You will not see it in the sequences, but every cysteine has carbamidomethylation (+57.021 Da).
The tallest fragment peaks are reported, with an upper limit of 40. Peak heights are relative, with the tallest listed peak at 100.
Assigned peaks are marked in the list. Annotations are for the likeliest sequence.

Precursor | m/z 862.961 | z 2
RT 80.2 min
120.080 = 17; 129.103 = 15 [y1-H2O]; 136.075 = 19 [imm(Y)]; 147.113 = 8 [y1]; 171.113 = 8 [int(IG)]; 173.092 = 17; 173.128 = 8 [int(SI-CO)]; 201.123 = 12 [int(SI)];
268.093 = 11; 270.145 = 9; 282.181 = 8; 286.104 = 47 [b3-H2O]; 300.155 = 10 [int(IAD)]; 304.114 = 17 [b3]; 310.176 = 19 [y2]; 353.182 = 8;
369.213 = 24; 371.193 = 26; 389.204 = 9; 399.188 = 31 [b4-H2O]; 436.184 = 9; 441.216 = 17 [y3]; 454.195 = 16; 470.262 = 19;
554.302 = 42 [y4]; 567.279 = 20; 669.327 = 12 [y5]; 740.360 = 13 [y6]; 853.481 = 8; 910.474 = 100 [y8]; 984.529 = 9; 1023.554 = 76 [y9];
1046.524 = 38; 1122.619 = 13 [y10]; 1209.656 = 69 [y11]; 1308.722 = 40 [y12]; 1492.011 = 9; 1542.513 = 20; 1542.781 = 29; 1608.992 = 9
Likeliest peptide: ESSIVSVIGIADLMYK - 99%
Modified residues: none; Formula: C77H129N17O25S; Calculated monoisotopic mass: 1723.9066 Da; Share of listed intensity explained: 65%; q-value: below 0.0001; Observed mass: 1723.907 Da; Residues the ladder does not order: E1-S3, G9-I10

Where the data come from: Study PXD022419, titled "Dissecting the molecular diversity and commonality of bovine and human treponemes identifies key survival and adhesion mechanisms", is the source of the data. Conditions of this sample: organism: Treponema phagedenis; material: cell pellet. Proteins were digested with trypsin. The mass spectrometer was Q Exactive.